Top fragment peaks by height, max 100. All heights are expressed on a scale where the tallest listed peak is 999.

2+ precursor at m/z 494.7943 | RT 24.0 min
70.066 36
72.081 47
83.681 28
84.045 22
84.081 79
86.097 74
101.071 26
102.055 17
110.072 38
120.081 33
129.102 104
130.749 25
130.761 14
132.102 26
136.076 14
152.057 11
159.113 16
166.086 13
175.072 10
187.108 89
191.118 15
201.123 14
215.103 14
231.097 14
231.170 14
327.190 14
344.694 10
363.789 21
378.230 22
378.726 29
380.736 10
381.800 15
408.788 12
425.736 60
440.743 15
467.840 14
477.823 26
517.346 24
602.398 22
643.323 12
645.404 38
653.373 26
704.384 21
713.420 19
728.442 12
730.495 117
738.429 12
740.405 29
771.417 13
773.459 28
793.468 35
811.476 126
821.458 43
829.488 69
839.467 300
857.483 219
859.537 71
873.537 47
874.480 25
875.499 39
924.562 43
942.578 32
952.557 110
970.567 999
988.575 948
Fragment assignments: V immonium 72.081; E-H2O immonium 84.045; K-NH3 immonium 84.081; L/I immonium 86.097; a1 102.055; y1 132.102; a2 231.097; y2 231.170; b5-H2O²⁺ 327.190; y5 602.398; b5-H2O 653.373; y6 730.495; b6-H2O 740.405; a7 829.488; b7-H2O 839.467; b7 857.483; y7 859.537; precursor 988.575
Peptide call: EEKRKSVL
Confidence: 99%
Mass error: +2.8 ppm
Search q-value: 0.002
From protein: Mitotic deacetylase-associated SANT domain protein (MIDEAS, Q6PJG2)
Measured neutral mass: 987.574 Da

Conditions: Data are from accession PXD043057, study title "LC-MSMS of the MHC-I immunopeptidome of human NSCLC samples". Organism: Homo sapiens. Conditions of this sample: material: lung tumor tissue; clinical group: non-small cell lung carcinoma; extract: MHC class I immunoprecipitation (W6/32), eluted peptides. Undigested sample; no protease applied. Instrument of acquisition: orbitrap.